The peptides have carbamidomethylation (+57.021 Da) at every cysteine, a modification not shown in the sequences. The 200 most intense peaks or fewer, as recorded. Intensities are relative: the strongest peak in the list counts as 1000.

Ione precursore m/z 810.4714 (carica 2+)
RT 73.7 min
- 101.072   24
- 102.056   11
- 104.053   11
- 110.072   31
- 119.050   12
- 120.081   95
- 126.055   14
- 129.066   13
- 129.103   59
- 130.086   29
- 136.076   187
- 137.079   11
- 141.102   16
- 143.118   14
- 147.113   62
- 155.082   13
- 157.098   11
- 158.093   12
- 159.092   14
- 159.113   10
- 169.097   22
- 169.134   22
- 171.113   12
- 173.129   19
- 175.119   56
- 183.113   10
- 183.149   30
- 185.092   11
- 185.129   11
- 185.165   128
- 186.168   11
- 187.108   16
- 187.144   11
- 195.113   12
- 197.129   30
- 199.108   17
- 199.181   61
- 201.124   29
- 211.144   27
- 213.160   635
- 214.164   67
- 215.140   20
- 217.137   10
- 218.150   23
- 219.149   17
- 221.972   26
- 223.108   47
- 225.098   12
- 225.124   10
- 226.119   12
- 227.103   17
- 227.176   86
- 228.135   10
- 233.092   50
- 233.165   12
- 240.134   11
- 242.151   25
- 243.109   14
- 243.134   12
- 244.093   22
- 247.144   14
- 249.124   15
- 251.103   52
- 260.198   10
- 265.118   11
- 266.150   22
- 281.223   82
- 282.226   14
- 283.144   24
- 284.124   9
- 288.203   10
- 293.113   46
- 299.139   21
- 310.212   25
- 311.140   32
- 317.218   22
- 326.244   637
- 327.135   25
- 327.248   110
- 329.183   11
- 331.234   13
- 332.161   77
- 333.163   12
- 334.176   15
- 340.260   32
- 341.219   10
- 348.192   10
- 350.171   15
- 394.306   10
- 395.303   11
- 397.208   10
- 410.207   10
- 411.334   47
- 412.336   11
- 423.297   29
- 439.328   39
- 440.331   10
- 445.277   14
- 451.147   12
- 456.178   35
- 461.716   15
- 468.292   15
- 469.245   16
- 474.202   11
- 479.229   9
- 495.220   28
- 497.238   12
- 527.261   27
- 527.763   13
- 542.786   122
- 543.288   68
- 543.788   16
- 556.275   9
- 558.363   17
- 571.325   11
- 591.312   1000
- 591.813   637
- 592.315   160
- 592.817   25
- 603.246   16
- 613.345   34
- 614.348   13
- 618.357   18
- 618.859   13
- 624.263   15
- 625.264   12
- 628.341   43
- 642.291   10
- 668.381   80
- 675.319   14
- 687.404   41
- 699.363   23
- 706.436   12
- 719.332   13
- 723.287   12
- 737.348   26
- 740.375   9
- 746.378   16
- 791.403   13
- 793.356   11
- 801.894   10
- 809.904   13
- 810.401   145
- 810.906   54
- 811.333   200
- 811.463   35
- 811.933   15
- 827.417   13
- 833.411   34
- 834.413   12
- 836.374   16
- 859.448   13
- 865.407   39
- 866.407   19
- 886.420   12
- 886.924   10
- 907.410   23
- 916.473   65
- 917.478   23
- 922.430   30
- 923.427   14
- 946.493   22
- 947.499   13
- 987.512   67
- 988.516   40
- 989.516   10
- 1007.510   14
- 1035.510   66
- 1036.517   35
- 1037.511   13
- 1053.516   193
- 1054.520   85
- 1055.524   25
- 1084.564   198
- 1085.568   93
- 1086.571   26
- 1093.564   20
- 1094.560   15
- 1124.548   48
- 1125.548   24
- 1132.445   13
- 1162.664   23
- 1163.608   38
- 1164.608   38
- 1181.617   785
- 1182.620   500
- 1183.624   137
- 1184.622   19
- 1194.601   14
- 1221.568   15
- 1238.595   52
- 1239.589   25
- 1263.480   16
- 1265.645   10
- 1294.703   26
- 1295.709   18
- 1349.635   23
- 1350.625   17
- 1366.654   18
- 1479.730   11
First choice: VLLLPPAGGDELQGIK
Confidence: 0.99
Formula: C74H126N18O22 | Monoisotopic mass: 1618.9294 Da | Precursor error: -0.7 ppm | Intensity explained: 64% | Backbone bonds with an ion: 13 of 15 | Organism: Homo sapiens | Order taken from the database: V1-L2, G9-D10
Annotated peaks:
  101.07 Q immonium
  102.06 E immonium
  129.07 int AG
  129.10 y_1-H2O
  130.09 y_1-NH3
  141.10 int PA-CO
  143.12 int GI-CO
  147.11 y_1
  169.10 int PA
  171.11 int GI
  183.15 int LP-CO
  185.17 a_2
  186.17 a_2 isotope
  195.11 int PP
  199.18 int LL-CO
  211.14 int LP
  213.16 b_2
  214.16 b_2 isotope
  215.14 int EL-CO
  225.12 int EL-H2O
  226.12 int PAG
  227.18 int LL
  242.15 int LQ
  243.13 int EL
  260.20 y_2
  266.15 int PPA
  317.22 y_3
  326.24 b_3
  327.25 b_3 isotope
  340.26 int LLL
  411.33 a_4
  412.34 a_4 isotope
  439.33 b_4
  440.33 b_4 isotope
  445.28 y_4
  495.22 int PPAGGD
  542.79 y_11 2+
  543.29 y_11 2+ isotope
  543.79 y_11 2+ 2nd isotope
  558.36 y_5
  591.31 y_12 2+
  591.81 y_12 2+ isotope
  592.32 y_12 2+ 2nd isotope
  592.82 y_12 2+ 3rd isotope
  687.40 y_6
  859.45 y_8
  916.47 y_9
  917.48 y_9 isotope
  987.51 y_10
  988.52 y_10 isotope
  989.52 y_10 2nd isotope
  1084.56 y_11
  1085.57 y_11 isotope
  1086.57 y_11 2nd isotope
  1163.61 y_12-H2O
  1164.61 y_12-H2O isotope
  1181.62 y_12
  1182.62 y_12 isotope
  1183.62 y_12 2nd isotope
  1184.62 y_12 3rd isotope
  1294.70 y_13
  1295.71 y_13 isotope

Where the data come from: Derived from Homo sapiens. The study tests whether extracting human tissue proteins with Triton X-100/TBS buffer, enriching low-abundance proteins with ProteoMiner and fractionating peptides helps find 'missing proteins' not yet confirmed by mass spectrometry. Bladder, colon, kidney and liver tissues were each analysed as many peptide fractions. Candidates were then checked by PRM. The technique used to fragment the peptides was HCD.